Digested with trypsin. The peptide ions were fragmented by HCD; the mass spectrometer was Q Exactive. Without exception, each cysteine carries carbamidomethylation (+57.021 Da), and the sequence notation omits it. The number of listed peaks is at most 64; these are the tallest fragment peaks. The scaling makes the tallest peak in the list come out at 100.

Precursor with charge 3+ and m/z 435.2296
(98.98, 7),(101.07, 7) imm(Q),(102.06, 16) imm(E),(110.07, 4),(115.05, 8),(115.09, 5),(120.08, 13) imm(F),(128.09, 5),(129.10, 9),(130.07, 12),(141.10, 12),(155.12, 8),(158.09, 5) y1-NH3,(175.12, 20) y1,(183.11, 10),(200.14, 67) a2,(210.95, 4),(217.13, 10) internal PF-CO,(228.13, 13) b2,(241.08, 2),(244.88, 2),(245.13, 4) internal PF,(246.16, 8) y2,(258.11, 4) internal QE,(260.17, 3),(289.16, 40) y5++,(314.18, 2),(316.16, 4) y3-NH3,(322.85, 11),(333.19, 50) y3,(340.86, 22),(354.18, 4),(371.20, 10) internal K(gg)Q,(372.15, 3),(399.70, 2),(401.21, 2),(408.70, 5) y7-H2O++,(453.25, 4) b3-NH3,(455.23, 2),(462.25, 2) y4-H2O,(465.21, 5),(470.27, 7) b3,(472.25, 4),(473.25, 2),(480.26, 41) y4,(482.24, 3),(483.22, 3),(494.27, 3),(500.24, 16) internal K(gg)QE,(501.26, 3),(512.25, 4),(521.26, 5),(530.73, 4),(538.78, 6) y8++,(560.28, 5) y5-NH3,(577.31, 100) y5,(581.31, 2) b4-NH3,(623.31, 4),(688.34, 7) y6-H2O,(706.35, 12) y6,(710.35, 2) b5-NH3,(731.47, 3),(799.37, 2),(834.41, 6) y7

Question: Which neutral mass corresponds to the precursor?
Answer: The expression (m/z − 1.00728) × 3 evaluates to 1302.667 Da.

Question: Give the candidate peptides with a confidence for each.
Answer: NIK(gg)QEPFSAR
ID confidence: 99%
Also possible: none in contention

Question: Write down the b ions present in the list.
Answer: b2 and b3.